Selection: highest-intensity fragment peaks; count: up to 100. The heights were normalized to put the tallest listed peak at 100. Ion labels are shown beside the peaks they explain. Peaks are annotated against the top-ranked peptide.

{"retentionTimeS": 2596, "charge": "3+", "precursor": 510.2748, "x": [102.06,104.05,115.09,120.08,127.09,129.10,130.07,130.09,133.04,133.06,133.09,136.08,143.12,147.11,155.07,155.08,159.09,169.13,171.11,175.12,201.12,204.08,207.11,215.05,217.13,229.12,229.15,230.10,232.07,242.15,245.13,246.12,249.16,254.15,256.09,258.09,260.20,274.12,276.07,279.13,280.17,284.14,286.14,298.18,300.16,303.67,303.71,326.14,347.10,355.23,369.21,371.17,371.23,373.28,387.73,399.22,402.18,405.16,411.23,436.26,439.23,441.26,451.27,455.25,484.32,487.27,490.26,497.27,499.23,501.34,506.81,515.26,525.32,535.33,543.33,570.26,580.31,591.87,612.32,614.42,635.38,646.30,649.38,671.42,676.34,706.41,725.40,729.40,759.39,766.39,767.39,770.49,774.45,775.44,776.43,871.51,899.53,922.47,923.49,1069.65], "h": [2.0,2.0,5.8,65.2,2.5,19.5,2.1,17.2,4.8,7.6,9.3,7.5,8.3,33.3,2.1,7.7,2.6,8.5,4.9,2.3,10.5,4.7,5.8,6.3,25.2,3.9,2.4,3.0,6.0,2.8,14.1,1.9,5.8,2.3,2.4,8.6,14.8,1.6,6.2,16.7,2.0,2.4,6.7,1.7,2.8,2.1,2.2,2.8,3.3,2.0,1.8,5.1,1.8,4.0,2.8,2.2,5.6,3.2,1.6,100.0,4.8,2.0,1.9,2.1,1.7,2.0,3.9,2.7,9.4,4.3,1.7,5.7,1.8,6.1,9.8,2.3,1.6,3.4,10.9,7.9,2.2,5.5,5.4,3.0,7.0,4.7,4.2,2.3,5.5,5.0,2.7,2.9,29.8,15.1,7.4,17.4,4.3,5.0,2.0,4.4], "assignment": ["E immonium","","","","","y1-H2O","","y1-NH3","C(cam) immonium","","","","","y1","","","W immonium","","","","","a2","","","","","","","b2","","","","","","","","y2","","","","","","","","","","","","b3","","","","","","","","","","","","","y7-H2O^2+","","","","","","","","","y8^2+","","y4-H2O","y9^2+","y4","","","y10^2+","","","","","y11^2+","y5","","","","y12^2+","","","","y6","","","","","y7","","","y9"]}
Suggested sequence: AC[+57.0215]DLGLEVKPWIK
ID confidence: good, 90%
Modifications: carbamidomethylation on C2; Molecular formula: C70H113N17O19S; Precursor neutral mass: 1527.803 Da; Order not fixed by the main ion series: P10-W11
Apparently also in the isolation window: FPC[+57.0215]IQIIK/2 at m/z 509.79, with 245.13 b2; 373.28 y3; 405.16 b3; 501.34 y4; 614.42 y5; 759.39 b6; 774.45 y6; 871.51 y7

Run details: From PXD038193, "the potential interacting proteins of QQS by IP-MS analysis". The sample derives from Arabidopsis thaliana. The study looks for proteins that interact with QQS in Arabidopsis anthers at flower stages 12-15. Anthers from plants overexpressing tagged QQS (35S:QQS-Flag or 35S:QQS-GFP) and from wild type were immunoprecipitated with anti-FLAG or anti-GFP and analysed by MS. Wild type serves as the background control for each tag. The sample: material: anthers; time: flower stage 12-15; genotype: QQS overexpression (35S:QQS-Flag); extract: anti-FLAG immunoprecipitation. Digested with trypsin. Which instrument and fragmentation? LTQ and HCD.